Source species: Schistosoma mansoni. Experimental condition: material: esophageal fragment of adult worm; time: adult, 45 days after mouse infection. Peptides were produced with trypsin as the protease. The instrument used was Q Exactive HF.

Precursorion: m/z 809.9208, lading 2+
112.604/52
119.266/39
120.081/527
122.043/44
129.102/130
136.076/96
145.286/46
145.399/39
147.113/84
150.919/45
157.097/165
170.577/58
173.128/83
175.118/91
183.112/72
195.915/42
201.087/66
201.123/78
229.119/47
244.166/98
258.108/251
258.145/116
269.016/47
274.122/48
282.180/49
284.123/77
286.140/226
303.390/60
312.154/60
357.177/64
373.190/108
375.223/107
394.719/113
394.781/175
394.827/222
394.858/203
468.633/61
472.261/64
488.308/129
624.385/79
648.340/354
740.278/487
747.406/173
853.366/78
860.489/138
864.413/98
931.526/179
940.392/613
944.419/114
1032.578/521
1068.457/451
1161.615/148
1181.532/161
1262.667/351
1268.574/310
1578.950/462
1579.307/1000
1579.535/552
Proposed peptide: VGEATETALVC(+57.02)LVEK (firm, 99%)
Theoretical neutral mass: 1617.8284 Da | Precursor mass error: -0.8 ppm | Explained intensity: 32% | Cleavages seen: 12 of 14 | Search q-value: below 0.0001 | Protein: Calcium-transporting ATPase (SMA1, Q27779) | Position in protein: 442-456 | Species: Schistosoma mansoni | Precursor neutral mass: 1617.827 Da
Assigned peaks: a2 at 129.102 | y1 at 147.113 | b2 at 157.097 | int GEA at 258.108 | a3 at 258.145 | b3 at 286.140 | b4 at 357.177 | int LVC(+57.02) at 373.190 | y3 at 375.223 | int VC(+57.02)LV at 472.261 | y4 at 488.308 | y5 at 648.340 | y6 at 747.406 | y7 at 860.489 | y8 at 931.526 | y9 at 1032.578 | y10 at 1161.615 | y11 at 1262.667